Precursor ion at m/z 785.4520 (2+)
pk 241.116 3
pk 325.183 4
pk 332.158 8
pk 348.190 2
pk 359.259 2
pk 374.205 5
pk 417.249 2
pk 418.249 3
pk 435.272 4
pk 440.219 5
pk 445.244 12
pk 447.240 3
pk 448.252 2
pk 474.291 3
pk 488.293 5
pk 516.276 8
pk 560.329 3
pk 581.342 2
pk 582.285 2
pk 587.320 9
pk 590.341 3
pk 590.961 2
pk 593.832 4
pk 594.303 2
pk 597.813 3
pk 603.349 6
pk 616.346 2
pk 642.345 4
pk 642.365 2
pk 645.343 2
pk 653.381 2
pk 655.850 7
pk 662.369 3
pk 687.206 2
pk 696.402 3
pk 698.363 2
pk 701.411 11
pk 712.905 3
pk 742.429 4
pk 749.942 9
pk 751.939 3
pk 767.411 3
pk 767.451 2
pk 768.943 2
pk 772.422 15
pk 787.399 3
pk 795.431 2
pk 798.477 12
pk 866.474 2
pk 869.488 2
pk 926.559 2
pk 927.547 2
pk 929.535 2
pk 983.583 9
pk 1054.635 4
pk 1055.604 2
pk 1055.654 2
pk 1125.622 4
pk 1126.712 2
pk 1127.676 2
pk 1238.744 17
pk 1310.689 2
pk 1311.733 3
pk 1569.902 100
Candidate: APYLAAGKPVQDVLK, 0.99
Modifications: none
Elemental formula: C73H120N18O20
Monoisotopic mass: 1568.8926 Da
Precursor neutral mass: 1568.889 Da
Residues the ladder does not order: P2-Y3, V10-Q11, L14-K15
Peak assignments:
internal PVQ: 325.183
b3: 332.158
internal YLA: 348.190
y3: 359.259
internal PYL: 374.205
a4: 417.249
b4: 445.244
y4: 474.291
b5: 516.276
b6: 587.320
b12-NH3²⁺: 597.813
b13²⁺: 655.850
y6: 701.411
y14²⁺: 749.942
b8: 772.422
y7: 798.477
b9: 869.488
y8: 926.559
y9: 983.583
y10: 1054.635
y12: 1238.744
b13: 1310.689
prec: 1569.902

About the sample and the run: The biological source of the sample is Brucella abortus. Sample conditions: material: cell lysate; extract: Strep-tag affinity pull-down of MpcA (MagStrep XT beads). Proteolysis: trypsin. Acquisition was done on timsTOF Pro.